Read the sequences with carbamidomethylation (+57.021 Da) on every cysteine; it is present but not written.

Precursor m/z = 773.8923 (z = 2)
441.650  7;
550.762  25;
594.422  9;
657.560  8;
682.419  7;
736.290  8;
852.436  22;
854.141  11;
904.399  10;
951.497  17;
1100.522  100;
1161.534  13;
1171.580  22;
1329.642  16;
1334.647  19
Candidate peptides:
- VLYAPVEEIGDEGR (90%)
Modified residues: none
Error: +1.7 ppm
Bonds covered: 4 of 13
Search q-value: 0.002
Neutral mass: 1545.770 Da
Interpreted peaks: 550.76 y10(2+), 904.40 y8, 1100.52 y10, 1171.58 y11, 1334.65 y12

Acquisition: Species sampled: Arabidopsis thaliana. Sample conditions: material: rosette leaf, StrepTactin affinity eluate. Digestion was done with trypsin. The data come from Q Exactive.